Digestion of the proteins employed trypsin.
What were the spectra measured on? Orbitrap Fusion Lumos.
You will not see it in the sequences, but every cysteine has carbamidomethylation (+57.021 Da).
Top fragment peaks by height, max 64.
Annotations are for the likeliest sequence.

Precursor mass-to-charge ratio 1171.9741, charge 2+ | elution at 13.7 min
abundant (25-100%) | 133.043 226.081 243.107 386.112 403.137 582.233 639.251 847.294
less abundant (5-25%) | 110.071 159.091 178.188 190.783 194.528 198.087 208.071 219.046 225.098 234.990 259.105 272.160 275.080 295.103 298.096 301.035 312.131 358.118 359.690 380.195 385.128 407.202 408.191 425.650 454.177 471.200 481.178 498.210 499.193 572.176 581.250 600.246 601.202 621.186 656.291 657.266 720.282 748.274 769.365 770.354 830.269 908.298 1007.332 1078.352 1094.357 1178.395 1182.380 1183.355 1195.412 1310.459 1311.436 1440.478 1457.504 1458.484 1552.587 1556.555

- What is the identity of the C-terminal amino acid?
  Alanine, A.

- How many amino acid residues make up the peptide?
  A total of 19 residues.

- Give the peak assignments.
  y6+	847.294
y7+ +C	1007.332
y8+ +S	1094.357
y9+ +T	1195.412
y11+ +FD	1457.504
y12+ +V	1556.555
b2+ +QN	243.107
b3+ +C	403.137
y6-NH3+	830.269
y9-NH3+	1178.395
y11-NH3+	1440.478
b2-H2O+	225.098
b2-NH3+	226.081
b3-H2O+	385.128
b3-NH3+	386.112
b4-H2O+	498.210
b4-NH3+	499.193
b5-NH3+	600.246
b6-H2O+	656.291
b6-NH3+	657.266
b7-H2O+	769.365
b7-NH3+	770.354
int LTG	272.160
int NC	275.080
int CH	298.096
int CCNW	621.186
Imm-H	110.071
Imm-C(cam)	133.043
Imm-W	159.091

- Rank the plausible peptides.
  1. QNCLTGLVFDTSCHCCNWA: almost certain, 99%

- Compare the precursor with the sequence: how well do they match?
  Referenced to the computed m/z of 1171.9741, the error is 0.0 ppm.

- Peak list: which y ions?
  y6, y7, y8, y9, y11 and y12.

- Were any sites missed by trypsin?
  Count: 0.

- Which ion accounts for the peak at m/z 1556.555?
  That peak, m/z 1556.555, is y12+: the last 12 residues (VFDTSCHCCNWA), charge 1+.